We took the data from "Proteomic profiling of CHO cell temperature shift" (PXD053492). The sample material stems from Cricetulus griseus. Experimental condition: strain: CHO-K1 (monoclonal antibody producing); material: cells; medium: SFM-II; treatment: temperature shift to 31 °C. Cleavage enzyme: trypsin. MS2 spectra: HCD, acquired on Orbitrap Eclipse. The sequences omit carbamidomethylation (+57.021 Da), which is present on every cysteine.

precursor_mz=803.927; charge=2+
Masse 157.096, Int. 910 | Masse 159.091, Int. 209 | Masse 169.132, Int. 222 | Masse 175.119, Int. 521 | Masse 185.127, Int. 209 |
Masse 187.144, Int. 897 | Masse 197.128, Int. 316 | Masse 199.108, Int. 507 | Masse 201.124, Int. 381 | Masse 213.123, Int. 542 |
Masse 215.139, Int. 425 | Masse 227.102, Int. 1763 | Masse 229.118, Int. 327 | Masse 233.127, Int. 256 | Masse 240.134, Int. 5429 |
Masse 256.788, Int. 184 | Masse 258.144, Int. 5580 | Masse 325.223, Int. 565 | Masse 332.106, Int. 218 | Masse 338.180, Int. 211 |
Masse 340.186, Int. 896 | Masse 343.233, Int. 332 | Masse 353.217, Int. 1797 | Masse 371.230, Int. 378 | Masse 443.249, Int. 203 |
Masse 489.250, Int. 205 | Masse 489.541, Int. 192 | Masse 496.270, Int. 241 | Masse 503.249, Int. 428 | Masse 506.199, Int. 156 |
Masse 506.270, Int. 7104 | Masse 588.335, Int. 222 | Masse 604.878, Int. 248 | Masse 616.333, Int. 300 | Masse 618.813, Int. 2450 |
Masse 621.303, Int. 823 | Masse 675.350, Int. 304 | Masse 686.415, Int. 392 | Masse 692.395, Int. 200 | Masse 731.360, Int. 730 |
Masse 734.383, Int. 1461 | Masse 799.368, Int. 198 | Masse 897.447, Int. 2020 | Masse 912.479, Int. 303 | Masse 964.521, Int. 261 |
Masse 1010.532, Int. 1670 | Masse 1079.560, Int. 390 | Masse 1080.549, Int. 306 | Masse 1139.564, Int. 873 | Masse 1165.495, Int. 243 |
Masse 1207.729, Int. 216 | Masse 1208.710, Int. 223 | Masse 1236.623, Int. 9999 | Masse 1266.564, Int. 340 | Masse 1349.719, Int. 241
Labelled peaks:
ion	m/z
b2	157.096
y1	175.119
int(TL-CO)	187.144
int(TL-H2O)	197.128
int(PE-CO)	199.108
int(VT)	201.124
int(TL)	215.139
int(PE)	227.102
int(LD)	229.118
b3-H2O	240.134
b3	258.144
y2	338.180
int(LPE)	340.186
a4	343.233
b4-H2O	353.217
b4	371.230
y4-NH3	489.250
int(PELY)	503.249
y4	506.270
int(PELYL)	616.333
y10^2	618.813
y5	621.303
y11^2	675.350
b7-H2O	692.395
int(PELYLD)	731.360
y6	734.383
y7	897.447
y8	1010.532
y9	1139.564
y10	1236.623
y11	1349.719
Candidate sequences:
1. GVTLPELYLDPAYR 0.99
Formula: C75H115N17O22; Monoisotopic mass: 1605.8403 Da; Bond coverage: 11 of 13; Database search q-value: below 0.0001; Organism: Cricetulus griseus; Measured neutral mass: 1605.839 Da; Order not shown by the fragments: G1-V2, P11-A12